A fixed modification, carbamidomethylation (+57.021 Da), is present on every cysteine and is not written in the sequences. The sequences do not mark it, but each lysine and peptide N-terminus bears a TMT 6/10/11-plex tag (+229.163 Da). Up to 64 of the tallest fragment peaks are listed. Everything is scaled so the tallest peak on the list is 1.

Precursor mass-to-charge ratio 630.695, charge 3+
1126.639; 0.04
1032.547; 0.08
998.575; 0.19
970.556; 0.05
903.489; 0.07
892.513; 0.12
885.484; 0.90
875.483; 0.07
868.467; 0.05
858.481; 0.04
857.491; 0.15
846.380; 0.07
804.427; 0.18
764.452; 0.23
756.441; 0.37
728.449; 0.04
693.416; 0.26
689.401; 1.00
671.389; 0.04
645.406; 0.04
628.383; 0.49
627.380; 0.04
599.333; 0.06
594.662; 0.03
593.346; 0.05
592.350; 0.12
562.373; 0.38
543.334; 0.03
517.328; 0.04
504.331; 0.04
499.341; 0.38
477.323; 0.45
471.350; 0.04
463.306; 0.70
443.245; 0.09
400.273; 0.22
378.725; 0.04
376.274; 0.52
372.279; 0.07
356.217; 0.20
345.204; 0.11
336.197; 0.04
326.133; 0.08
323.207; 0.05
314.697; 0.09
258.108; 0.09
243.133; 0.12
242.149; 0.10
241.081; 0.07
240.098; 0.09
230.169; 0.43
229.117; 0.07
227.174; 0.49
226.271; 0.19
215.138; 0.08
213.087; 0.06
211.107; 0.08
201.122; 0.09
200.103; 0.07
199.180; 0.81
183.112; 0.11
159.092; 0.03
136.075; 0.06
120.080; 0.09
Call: GIVEQEIQAMVSK [confident]
PTMs: only the fixed ones
Molecular formula: C77[13C]8H146N18[15N]2O25S
Bonds covered: 11 of 12
Source protein: Huntingtin (HTT, P42858)
Protein's organism: Homo sapiens
Order taken from the database: G1-I2
Assignments: 885.48 b6, 463.31 y2, 376.27 y1, 628.38 b4, 230.17 intact tag, 499.34 b3, 562.37 y3, 756.44 b5, 693.42 y4, 764.45 y5, 400.27 b2, 998.58 b7, 857.49 a6, 243.13 internal-EI, 892.51 y6, 242.15 internal-IQ, 201.12 internal-VE-CO, 258.11 internal-EQ, 240.10 internal-EQ-H2O, 211.11 internal-VE-H2O, 215.14 internal-EI-CO, 200.10 internal-QA, 875.48 y6-NH3, 372.28 a2, 229.12 internal-VE, 868.47 b6-NH3, 728.45 a5, 471.35 a3, 1126.64 b8

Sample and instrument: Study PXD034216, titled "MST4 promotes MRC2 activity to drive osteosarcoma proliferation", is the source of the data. The biological source of the sample is Homo sapiens. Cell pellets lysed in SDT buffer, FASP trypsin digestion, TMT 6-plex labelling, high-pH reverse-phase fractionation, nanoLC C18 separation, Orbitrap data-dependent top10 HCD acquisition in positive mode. Sample conditions: strain: SaOS-2; material: osteosarcoma cells; tmt mix: MST4 overexpression and empty vector control, three replicates each. Proteolytic enzyme: trypsin. Recorded with HCD fragmentation (instrument: Orbitrap Fusion).